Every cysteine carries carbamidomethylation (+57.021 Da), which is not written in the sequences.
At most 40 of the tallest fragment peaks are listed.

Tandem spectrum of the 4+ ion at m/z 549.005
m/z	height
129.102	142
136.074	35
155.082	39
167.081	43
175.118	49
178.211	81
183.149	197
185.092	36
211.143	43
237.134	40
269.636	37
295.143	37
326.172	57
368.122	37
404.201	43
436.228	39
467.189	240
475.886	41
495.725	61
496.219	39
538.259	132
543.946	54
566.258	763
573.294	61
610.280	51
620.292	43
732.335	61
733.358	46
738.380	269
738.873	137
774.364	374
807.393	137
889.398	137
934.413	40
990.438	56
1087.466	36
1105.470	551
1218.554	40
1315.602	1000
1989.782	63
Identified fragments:
175.118,y1
436.228,y3
573.294,y4
774.364,y7
889.398,y8
990.438,y9
495.725,y9++
1105.470,y10
1218.554,y11
1315.602,y12
237.134,b2
467.189,b4
566.258,b5
1087.466,y10-H2O
732.335,b7-H2O
538.259,a5
167.081,int(PS-H2O)
183.149,int(PL-CO)
185.092,int(PS)
211.143,int(PL)
326.172,int(PLD)
368.122,int(HDD)
Match: VHDDVPSQPLDTN[+0.9840]GGSHNFR (confidence 0.99)
Modified residues: deamidation on N13
Chemical formula: C92H137N29O34
Matched intensity: 75%
Cleavages seen: 12 of 19
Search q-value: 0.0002
Protein match: tRNA (guanine(10)-N(2))-methyltransferase TRMT11 (LOC113493410, A0A7E5VFX7)
Location: 438-457
Organism: Trichoplusia ni
Neutral mass: 2191.991 Da

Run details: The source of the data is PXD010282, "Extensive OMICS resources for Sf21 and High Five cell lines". The study's record names Spodoptera frugiperda and Trichoplusia ni. Sample conditions: strain: High Five; material: cells; extract: tryptic peptides, high pH reversed-phase prefractionated; method: MaxQuant Andromeda peak list, HCD FTMS. Protease used: trypsin. The peak lists were processed by MaxQuant, which moves fragments of known charge to their 1+ m/z.